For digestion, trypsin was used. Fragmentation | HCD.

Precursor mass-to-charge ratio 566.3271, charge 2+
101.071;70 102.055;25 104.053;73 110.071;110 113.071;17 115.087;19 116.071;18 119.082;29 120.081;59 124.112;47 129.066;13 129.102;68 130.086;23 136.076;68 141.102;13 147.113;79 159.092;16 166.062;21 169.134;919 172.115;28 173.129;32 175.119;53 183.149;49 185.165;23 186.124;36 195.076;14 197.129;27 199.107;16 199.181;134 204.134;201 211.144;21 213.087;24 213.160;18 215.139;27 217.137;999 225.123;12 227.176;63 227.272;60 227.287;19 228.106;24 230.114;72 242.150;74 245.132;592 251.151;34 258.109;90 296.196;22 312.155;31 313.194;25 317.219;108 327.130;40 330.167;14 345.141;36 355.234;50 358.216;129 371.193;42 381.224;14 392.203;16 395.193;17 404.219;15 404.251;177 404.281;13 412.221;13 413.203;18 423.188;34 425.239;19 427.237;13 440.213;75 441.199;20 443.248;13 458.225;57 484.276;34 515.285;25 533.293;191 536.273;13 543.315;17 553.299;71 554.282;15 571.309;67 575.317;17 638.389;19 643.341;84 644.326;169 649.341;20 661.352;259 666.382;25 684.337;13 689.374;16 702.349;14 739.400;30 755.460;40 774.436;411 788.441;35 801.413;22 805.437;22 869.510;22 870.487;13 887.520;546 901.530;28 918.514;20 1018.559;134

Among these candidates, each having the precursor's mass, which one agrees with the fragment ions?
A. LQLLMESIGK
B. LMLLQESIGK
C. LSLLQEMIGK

B
Ion types: b and y; matched: 8 for A, 11 for B and 4 for C.

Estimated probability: 99%
Peaks accounted for: immonium Q = 101.071, immonium E = 102.055, immonium M = 104.053, y1-H2O = 129.102, y1-NH3 = 130.086, y1 = 147.113, y2-H2O = 186.124, internal LL-CO = 199.181, y2 = 204.134, a2 = 217.137, internal LL = 227.176, internal QE-CO = 230.114, internal LQ = 242.150, b2 = 245.132, internal QE = 258.109, internal ESI-H2O = 312.155, y3 = 317.219, internal QES-H2O = 327.130, internal ESI = 330.167, internal QES = 345.141, internal LLQ = 355.234, b3 = 358.216, internal LQE = 371.193, y4 = 404.251, internal LQES = 458.225, internal LLQE = 484.276, y5-H2O = 515.285, y5 = 533.293, y6-H2O = 643.341, y6-NH3 = 644.326, y6 = 661.352, y7 = 774.436, y8-H2O = 869.510, y8-NH3 = 870.487, y8 = 887.520, y9 = 1018.559